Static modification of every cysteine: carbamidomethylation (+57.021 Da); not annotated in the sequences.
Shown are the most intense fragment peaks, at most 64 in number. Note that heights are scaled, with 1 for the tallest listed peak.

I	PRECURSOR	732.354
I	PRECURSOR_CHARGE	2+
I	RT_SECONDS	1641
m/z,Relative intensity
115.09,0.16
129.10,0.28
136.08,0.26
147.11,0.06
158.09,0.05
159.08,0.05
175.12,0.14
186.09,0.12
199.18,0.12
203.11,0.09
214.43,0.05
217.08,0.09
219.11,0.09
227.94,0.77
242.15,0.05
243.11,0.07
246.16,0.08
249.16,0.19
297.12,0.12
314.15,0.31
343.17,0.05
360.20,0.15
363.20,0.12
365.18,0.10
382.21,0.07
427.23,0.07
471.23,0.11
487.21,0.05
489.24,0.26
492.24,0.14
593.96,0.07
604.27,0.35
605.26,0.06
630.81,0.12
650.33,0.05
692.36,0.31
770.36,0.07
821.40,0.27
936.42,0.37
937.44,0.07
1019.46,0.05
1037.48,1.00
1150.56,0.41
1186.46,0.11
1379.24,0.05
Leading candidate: ANQLTDESLESTR (99%)
Mods: none
Formula: C58H98N18O26
Calculated mass: 1462.6900 Da
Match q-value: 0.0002
Precursor neutral mass: 1462.693 Da
Labelled peaks: 175.12 (y(1)); 363.20 (y(3)); 492.24 (y(4)); 692.36 (y(6)); 821.40 (y(7)); 936.42 (y(8)); 1037.48 (y(9)); 1150.56 (y(10)); 186.09 (b(2)); 314.15 (b(3)); 427.23 (b(4)); 1019.46 (y(9)-H2O); 630.81 (y(11)-H2O 2+); 297.12 (b(3)-NH3); 158.09 (a(2)); 217.08 (internal TD); 242.15 (internal QL)

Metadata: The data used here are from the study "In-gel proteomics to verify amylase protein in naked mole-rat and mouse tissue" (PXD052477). Species in the dataset: Mus musculus and Heterocephalus glaber. The sample: extract: in-gel tryptic digest. Proteolysis was carried out with trypsin. Mass spectrometer Orbitrap Exploris 480, fragmentation HCD.